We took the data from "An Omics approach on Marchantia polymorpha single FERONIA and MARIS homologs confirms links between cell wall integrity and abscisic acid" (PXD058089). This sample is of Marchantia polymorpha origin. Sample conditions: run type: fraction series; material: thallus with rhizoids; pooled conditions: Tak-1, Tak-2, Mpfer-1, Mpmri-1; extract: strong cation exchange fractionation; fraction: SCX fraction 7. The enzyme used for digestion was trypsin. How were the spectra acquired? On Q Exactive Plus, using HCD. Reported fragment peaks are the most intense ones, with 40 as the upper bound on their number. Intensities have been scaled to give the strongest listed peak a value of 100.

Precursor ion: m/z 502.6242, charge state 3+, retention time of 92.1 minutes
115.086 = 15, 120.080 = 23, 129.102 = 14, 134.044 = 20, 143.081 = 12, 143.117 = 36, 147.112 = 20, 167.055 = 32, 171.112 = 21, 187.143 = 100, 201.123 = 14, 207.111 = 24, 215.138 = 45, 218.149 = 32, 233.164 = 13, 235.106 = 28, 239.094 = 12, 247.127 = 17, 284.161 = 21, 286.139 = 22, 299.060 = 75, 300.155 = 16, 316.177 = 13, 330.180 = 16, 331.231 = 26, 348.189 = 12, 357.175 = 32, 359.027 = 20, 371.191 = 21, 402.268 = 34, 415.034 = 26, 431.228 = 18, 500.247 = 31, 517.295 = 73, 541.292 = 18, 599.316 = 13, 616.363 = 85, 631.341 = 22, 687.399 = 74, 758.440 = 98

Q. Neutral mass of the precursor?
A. Neutral mass: 1504.851 Da; formula: (m/z − 1.00728) × 3.

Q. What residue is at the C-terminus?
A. That is lysine (K).

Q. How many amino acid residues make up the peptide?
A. 15 residues long.

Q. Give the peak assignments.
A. y1 147.112, y2 218.149, y3 331.231, y4 402.268, y5 517.295, y6 616.363, y7 687.399, y8 758.440, b2 215.138, y1-H2O 129.102, y2-NH3 201.123, b3-H2O 284.161, b4-H2O 431.228, b6-H2O 631.341, a2 187.143, AA-CO internal 115.086, AA internal 143.081, VA-CO internal 143.117, VA internal 171.112, SF-CO internal 207.111, SF internal 235.106, AVD internal 286.139, DAL internal 300.155, LSF-H2O internal 330.180, LSF internal 348.189, AAVD internal 357.175, DALA internal 371.191, immonium F 120.080

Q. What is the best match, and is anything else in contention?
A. TLSFISVAAVDALAK
P(correct): 0.99

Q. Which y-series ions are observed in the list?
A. y1, y2, y3, y4, y5, y6, y7 and y8.